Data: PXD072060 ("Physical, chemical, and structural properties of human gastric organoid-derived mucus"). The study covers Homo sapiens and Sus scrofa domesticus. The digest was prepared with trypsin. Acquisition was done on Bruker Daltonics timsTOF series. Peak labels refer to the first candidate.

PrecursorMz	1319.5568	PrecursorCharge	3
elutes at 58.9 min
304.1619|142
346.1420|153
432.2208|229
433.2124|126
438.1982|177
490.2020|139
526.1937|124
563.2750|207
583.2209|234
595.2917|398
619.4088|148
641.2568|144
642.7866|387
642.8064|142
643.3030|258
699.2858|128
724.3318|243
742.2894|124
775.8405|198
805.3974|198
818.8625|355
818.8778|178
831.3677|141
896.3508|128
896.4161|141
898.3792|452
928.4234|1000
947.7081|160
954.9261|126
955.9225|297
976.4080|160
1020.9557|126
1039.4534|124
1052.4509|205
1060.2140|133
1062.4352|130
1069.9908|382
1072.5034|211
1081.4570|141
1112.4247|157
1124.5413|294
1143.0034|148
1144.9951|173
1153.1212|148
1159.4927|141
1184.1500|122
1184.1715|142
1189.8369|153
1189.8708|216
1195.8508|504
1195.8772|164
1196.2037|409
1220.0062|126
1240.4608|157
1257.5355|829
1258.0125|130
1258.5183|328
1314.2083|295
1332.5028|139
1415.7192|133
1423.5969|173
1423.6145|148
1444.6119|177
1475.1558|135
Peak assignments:
- 304.1619: y2 +ER
- 432.2208: y3 +Q
- 595.2917: y4 +Y
- 724.3318: y5 +E
- 928.4234: y7 +GF
- 1124.5413: y9 +PV
- 642.7866: y10++ +C[Carbamidomethyl]
- 898.3792: y14++
- 954.9261: y15++ +I
- 1257.5355: y20++
- 1195.8508: y31+++
- 526.1937: b5
- 583.2209: b6 +G
- 896.3508: b9 +PES
- 1112.4247: b11 +DT
- 433.2124: internal VGFE
- 438.1982: internal PGGPE
- 490.2020: internal ISC[Carbamidomethyl]E
Putative peptide: C[Pyro-carbamidomethyl]EVPGGPESDTFAISC[Carbamidomethyl]ETQIC[Carbamidomethyl]STYC[Carbamidomethyl]PVGFEYQER (prob. 0.35)
Neutral mass: 3955.649 Da